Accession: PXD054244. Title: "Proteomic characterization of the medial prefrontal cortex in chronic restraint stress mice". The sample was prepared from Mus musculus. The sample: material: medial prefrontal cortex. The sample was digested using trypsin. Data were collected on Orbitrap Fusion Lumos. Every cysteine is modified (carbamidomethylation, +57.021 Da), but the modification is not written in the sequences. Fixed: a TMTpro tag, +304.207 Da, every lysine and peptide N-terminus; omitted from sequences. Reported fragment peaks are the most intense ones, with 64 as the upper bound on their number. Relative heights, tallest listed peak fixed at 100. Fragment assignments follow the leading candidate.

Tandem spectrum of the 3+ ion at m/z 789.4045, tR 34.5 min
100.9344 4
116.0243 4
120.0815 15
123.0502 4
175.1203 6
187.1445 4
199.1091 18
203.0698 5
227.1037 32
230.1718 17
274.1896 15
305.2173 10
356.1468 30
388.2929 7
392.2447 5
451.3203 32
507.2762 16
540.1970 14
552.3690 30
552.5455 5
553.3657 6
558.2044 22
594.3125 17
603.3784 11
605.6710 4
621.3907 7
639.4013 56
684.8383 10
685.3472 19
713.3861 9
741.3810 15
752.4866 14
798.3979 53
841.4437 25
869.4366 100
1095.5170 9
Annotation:
immonium F 120.0815
internal-PE-CO 199.1091
internal-PE 227.1037
cleaved tag 305.2173
internal-PEE 356.1468
b1 392.2447
y1 451.3203
b2 507.2762
y2 552.3690
internal-PEESD 558.2044
b3 594.3125
y3-H2O 621.3907
y3 639.4013
a4 713.3861
b4 741.3810
y4 752.4866
b5 798.3979
a6 841.4437
b6 869.4366
b8 1095.5170
Possible sequences: {"SDSFGAPEESDSTLSTK": 0.99}
Modifications: only the fixed ones
Monoisotopic mass: 2365.1782 Da
Explained intensity: 79%
Backbone bonds with an ion: 11 of 16
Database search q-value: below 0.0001
From protein: NAC-alpha domain-containing protein 1 (Nacad, Q5SWP3)
Species: Mus musculus
Neutral mass: 2365.192 Da
Order not shown by the fragments: P7-E8, E9-T13